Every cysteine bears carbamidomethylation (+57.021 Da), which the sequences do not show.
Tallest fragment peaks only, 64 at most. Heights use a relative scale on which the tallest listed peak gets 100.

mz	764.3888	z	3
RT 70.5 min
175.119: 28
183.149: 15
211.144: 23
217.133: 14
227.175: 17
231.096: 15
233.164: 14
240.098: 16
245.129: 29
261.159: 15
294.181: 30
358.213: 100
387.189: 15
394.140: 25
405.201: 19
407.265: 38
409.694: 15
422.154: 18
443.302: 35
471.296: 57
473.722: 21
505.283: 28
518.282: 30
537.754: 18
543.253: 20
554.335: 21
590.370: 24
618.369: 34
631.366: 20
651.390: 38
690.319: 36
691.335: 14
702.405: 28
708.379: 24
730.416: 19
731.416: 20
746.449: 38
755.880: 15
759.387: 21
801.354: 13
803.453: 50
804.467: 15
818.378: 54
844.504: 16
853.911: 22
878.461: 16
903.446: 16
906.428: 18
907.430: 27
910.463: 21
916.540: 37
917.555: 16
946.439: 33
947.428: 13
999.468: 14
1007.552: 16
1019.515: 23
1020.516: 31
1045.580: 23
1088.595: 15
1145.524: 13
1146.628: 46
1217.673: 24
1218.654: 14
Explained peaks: y3-18 387.189, y3 405.201, b6(2+) 409.694, b7(2+) 473.722, y4 518.282, b8(2+) 537.754, b4 543.253, y5 631.366, b5 690.319, y6 702.405, b6-17 801.354, y7 803.453, b6 818.378, y8 916.540, b7 946.439, y9 1045.580, b9 1145.524, y10 1146.628, y11 1217.673
First choice: QREEFQQQATELTAIIEEK
Match confidence: 0.99
Modified residues: none
Explained intensity: 32%
Backbone bonds with an ion: 13 of 18
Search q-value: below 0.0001
From protein: Golgin subfamily A member 1 (Golga1, Q9CW79)
Residues: 492-510
Species: Mus musculus
Measured neutral mass: 2290.145 Da
Stretches of unproven order: Q1-E4, E17-K19

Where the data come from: Sample organism: Mus musculus. The proteins had been digested by trypsin. The spectra were recorded with HCD fragmentation.